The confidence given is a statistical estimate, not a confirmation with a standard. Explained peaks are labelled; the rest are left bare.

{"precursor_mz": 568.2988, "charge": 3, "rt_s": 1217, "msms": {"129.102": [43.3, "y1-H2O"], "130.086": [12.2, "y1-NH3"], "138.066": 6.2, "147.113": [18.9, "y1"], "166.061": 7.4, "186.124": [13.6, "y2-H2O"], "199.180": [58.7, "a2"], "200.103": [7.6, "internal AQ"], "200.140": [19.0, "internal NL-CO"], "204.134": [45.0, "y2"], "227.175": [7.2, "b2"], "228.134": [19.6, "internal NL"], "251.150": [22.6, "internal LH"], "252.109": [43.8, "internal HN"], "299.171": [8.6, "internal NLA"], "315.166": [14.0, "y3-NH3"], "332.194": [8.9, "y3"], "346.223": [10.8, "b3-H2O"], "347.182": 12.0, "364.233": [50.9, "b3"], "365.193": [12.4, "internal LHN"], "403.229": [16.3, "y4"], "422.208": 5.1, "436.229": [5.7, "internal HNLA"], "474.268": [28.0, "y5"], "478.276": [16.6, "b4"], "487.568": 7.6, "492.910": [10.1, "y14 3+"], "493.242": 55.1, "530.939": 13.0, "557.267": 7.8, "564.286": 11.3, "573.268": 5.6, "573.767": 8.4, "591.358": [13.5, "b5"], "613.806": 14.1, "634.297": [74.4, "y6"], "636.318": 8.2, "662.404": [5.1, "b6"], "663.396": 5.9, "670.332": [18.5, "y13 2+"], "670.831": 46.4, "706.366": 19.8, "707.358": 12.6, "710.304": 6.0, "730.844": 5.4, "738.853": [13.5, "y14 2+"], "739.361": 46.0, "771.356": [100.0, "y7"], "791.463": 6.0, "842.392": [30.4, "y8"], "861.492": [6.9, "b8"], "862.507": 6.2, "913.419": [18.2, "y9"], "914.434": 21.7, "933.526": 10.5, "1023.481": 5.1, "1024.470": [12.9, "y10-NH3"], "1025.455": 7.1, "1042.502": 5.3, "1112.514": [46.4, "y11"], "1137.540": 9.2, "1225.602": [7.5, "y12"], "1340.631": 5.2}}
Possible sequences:
1. ILHNLAQAAHC(cam)AAQGK	very high, 99%
Monoisotopic mass: 1701.8733 Da | Precursor error: +0.7 ppm | Matched intensity: 69% | Protein's organism: Sordaria macrospora | Observed mass: 1701.875 Da

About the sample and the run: Species of origin: Sordaria macrospora. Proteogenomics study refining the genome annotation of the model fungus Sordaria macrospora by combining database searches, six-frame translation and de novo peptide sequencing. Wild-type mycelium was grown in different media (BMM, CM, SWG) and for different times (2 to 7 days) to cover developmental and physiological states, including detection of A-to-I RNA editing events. Digestion: trypsin.